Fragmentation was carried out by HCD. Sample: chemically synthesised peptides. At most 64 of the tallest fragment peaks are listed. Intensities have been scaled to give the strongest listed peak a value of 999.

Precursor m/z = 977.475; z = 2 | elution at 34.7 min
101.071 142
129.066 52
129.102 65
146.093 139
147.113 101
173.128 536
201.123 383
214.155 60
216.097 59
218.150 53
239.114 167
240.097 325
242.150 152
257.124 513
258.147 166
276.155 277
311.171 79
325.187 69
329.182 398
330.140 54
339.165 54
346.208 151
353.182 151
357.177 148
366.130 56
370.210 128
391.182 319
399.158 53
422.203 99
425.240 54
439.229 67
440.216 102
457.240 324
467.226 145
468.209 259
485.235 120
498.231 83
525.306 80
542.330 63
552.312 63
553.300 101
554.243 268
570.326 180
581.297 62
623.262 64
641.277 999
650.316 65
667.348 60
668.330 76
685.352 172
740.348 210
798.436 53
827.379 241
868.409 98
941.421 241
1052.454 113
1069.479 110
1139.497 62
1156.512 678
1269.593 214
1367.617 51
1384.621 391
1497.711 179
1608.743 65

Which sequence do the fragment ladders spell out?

The precursor at m/z 977.475 with charge 2+ has a neutral mass of 1952.935 Da.

y-ion series, C-terminus onward, starting at 19.018 (water plus a proton):
y1 147.113: +128.095 = K
y2 276.155: +129.042 = E
y3 391.182: +115.027 = D
y4 554.243: +163.061 = Y
y5 641.277: +87.034 = S
y6 740.348: +99.071 = V
y7 827.379: +87.031 = S
y8 941.421: +114.042 = N
y9 1069.479: +128.058 = Q
y10 1156.512: +87.033 = S
y11 1269.593: +113.081 = L/I
y12 1384.621: +115.028 = D
y13 1497.711: +113.090 = L/I
Last y ion to MH+: 456.23 = residues not identified by this step

b series, read from the N-terminus, beginning at a proton (1.007):
b2 201.123: +200.116 = a gap (could be L/I + S, or T + V, in either order)
b3 329.182: +128.059 = Q
b4 457.240: +128.058 = Q
b5 570.326: +113.086 = L/I
b6 685.352: +115.026 = D
b7 798.436: +113.084 = L/I

What the steps support is [200.116]QQLDLSQNSVSYDEK; they leave the rest open. L stands for leucine or isoleucine, which have the same mass.

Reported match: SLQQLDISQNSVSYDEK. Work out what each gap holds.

- SL: calculated 200.116, observed 200.116
The whole peptide comes to 1952.933 Da, against 1952.935 measured.

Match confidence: 99%
Marked peaks:
101.071: immonium Q
129.102: y1-18
147.113: y1
173.128: a2
201.123: b2
214.155: int(LQ-28)
216.097: int(SQ)
242.150: int(LQ)
257.124: int(QQ)
258.147: y2-18
276.155: y2
311.171: b3-18
329.182: b3
330.140: int(SQN)
357.177: int(QLD)
366.130: int(SYD)
370.210: int(LQQ)
391.182: y3
439.229: b4-18
440.216: b4-17
457.240: b4
485.235: int(QQLD)
542.330: a5
552.312: b5-18
553.300: b5-17
554.243: y4
570.326: b5
623.262: y5-18
641.277: y5
668.330: b6-17
685.352: b6
740.348: y6
798.436: b7
827.379: y7
868.409: y15-18^2+
941.421: y8
1052.454: y9-17
1069.479: y9
1156.512: y10
1269.593: y11
1384.621: y12
1497.711: y13
1608.743: y14-17